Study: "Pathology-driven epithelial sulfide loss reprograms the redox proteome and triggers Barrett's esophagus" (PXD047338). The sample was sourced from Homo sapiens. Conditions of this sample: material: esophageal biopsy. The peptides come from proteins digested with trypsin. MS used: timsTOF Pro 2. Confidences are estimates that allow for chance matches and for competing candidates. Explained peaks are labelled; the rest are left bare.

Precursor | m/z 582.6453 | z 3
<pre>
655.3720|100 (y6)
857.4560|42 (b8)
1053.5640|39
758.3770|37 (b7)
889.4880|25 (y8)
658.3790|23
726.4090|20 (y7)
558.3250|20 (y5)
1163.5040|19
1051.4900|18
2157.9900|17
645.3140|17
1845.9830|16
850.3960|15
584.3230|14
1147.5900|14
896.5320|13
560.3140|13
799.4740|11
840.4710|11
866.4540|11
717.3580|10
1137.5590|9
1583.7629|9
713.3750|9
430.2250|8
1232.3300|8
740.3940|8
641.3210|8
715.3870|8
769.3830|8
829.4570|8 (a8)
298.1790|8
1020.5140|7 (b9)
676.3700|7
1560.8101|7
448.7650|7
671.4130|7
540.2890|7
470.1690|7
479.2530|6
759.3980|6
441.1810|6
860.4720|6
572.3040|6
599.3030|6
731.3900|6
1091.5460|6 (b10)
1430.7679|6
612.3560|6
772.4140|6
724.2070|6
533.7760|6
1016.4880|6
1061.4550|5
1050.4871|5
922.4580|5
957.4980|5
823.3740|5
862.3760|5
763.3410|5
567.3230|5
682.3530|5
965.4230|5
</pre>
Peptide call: SGKWEGLVYAPPGKEK
Reliability: probable, 90%
Runners-up: none found
Formula: C81H124N20O23; Matched intensity: 34%; Source protein: Thyroid hormone receptor-associated protein 3 (THRAP3, Q9Y2W1); Location: 468-483; Taxon: Homo sapiens; Observed mass: 1744.914 Da